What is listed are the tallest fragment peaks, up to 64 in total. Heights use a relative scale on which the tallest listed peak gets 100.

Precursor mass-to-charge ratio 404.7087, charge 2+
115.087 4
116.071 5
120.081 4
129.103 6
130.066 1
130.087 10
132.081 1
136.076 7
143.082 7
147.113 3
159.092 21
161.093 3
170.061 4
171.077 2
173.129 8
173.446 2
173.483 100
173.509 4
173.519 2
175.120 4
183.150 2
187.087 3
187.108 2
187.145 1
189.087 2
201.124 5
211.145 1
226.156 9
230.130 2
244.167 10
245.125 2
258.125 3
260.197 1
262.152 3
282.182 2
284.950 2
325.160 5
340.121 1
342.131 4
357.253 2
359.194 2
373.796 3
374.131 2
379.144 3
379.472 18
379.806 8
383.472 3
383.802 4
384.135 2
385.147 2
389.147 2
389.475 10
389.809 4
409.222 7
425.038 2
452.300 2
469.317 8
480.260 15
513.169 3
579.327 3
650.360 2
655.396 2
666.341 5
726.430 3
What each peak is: y1 = 175.12, y2 = 262.15, y3 = 409.22, y4 = 480.26, y5 = 666.34, b2 = 143.08, y2-17 = 245.13, y5-17^2 = 325.16, a2 = 115.09, imm. F = 120.08, imm. W = 159.09
First choice: AAWAFSR
Probability correct: 0.99
Modifications: none
Error: +0.1 ppm
Bond coverage: 5 of 6
Observed mass: 807.403 Da

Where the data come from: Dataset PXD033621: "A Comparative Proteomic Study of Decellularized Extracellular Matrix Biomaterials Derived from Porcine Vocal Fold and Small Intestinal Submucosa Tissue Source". The sample under study is from Sus scrofa. Recorded for this sample: material: vocal fold; treatment: native (not decellularized). Cleaved with trypsin. Acquisition was done on Orbitrap Fusion.